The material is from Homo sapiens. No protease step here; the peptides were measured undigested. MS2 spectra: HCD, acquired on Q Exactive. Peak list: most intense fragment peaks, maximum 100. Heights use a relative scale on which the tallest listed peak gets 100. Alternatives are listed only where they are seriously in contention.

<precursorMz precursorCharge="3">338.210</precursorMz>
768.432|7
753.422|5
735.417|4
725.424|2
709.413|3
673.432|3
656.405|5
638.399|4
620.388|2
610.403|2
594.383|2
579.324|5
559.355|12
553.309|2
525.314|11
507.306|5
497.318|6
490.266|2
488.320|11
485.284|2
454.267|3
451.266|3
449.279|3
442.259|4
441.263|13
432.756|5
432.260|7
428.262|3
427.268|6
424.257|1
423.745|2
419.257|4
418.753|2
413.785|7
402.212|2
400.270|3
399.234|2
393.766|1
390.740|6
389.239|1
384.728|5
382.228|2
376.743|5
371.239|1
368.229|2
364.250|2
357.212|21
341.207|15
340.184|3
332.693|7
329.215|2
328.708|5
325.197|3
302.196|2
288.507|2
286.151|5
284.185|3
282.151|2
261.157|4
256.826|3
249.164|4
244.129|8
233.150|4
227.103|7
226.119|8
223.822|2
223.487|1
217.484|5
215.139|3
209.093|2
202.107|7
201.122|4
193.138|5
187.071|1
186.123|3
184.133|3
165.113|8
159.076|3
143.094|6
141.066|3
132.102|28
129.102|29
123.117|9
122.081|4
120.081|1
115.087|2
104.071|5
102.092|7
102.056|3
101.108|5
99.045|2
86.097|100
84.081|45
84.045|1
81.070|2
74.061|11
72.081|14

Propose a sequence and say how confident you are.
KDIPARVTL
Match confidence: 0.99

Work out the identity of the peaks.
y1 +L 132.102
y2 +T 233.150
y4 +RV 488.320
y5 +A 559.355
y6 +P 656.405
y6++ 328.708
b2 +KD 244.129
b3 +I 357.212
b4 +P 454.267
b6++ +AR 341.207
b7++ +V 390.740
b8++ +T 441.263
y2-H2O 215.139
y6-H2O 638.399
b2-H2O 226.119
b2-NH3 227.103
b3-NH3 340.184
b6-NH3++ 332.693
b7-NH3++ 382.228
b8-H2O++ 432.260
a1 101.108
a3 329.215
int VT 201.122
int PAR 325.197
int ARVT 428.262
int PARVT 525.314
imm V 72.081
imm T 74.061
imm K-NH3 84.081
imm L/I 86.097

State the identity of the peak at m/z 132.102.
That peak, m/z 132.102, is y1: the last residue (L), charge 1+.

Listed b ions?
b2, b3, b4, b6, b7 and b8.